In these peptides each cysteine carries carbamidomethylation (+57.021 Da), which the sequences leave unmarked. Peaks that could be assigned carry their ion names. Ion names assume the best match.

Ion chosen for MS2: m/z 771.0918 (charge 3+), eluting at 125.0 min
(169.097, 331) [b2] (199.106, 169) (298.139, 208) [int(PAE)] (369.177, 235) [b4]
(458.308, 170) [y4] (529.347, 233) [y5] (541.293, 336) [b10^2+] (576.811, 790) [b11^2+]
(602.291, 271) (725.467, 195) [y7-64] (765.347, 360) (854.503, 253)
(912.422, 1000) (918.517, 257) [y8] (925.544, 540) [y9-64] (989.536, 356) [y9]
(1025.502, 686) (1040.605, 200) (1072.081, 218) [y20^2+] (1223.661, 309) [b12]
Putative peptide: APAELFRPQAAAVAEIM(ox)AGIIR 0.90
PTMs: oxidation on M17 | Chemical formula: C103H171N29O29S | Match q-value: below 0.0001 | Protein: TOG domain-containing protein (CHLRE_14g633750v5, A0A2K3CZ10) | Neutral mass: 2310.254 Da | Order not shown by the fragments: A1-P2, A3-E4, L5-A10, E15-M17, G19-R22

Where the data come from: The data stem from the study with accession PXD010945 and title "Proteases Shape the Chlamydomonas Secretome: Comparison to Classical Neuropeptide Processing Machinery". The sample material stems from Chlamydomonas reinhardtii. The sample: material: soluble secretome of mating gametes; extract: SDS-PAGE gel slice, tryptic digest. The proteins had been digested by trypsin. The mass spectrometer was Orbitrap Fusion.